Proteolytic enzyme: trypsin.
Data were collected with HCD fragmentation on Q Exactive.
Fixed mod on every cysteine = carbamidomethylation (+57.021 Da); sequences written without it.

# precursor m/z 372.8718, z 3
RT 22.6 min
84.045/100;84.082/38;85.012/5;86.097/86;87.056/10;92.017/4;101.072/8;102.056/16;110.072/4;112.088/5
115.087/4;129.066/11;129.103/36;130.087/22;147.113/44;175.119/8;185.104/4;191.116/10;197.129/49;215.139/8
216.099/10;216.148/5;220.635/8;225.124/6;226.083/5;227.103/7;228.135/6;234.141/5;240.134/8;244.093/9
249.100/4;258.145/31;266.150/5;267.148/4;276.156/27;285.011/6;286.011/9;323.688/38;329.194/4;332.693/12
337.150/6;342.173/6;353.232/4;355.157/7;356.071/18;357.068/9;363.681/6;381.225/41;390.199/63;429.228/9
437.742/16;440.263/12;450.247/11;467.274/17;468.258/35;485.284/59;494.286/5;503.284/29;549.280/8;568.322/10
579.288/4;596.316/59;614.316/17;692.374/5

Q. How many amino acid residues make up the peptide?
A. 9 residues long.

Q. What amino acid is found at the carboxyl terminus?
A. K (lysine).

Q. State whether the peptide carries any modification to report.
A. No modifications to list.

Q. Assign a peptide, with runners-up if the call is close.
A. EIRSQLNEK
Certainty: very high

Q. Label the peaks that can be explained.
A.
y1: 147.113
y2: 276.156
y3: 390.199
y4: 503.284
y7²⁺: 437.742
y8²⁺: 494.286
y1-H2O: 129.103
y1-NH3: 130.087
y2-H2O: 258.145
y7-NH3²⁺: 429.228
b2-H2O: 225.124
b3-H2O: 381.225
b3-H2O²⁺: 191.116
b4-H2O: 468.258
b5-H2O: 596.316
a1: 102.056
a2: 215.139
internal-SQ: 216.099
internal-NE-H2O: 226.083
internal-LN: 228.135
internal-NE: 244.093
internal-IRSQ: 485.284
immonium E-H2O: 84.045
immonium K-NH3: 84.082
immonium L/I: 86.097
immonium N: 87.056
immonium Q: 101.072
immonium R-NH3: 112.088

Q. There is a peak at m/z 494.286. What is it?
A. m/z 494.286 is due to y8²⁺, that is, the last 8 residues (IRSQLNEK), charge 2+.

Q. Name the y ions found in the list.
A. y1, y2, y3, y4, y7 and y8.

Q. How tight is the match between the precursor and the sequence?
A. The theoretical value, m/z 372.8718, yields a relative error of +0.1 ppm.